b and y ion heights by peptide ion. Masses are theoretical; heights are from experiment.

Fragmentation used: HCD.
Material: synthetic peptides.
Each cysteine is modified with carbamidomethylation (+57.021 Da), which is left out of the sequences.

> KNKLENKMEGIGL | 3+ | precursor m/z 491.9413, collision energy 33
132.102 71 y1
189.123 100 y2
243.145 12 b2
302.207 2 y3
307.187 1 b5^2
359.229 1 y4
371.240 5 b3
428.256 4 b7^2
484.324 4 b4
493.776 5 b8^2
558.298 6 b9^2
586.808 25 b10^2
613.367 6 b5
643.350 20 b11^2
671.861 11 b12^2
727.410 6 b6
747.407 1 y7
855.505 3 b7
861.450 1 y8
986.545 1 b8
1115.588 1 b9
1172.609 2 b10

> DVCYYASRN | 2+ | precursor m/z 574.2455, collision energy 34
133.061 13 y1
215.103 30 b2
289.162 6 y2
305.651 1 y5^2
375.133 41 b3
376.194 27 y3
387.182 1 y6^2
447.231 61 y4
467.198 8 y7^2
538.197 2 b4
610.294 100 y5
773.358 60 y6
933.388 45 y7
1015.430 1 b8

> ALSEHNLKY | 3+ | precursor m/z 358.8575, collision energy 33
182.081 100 y1
185.128 22 b2
310.176 37 y2
337.685 31 y5^2
402.206 4 y6^2
423.260 6 y3
445.722 21 y7^2
502.264 3 y8^2
537.303 19 y4
674.362 30 y5
803.405 4 y6
890.437 11 y7

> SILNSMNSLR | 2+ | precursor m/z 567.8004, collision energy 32
175.119 24 y1
201.123 73 b2
288.203 7 y2
314.207 8 b3
375.235 10 y3
428.250 2 b4
467.742 2 y8^2
489.278 28 y4
620.318 27 y5
707.350 60 y6
821.393 83 y7
934.477 100 y8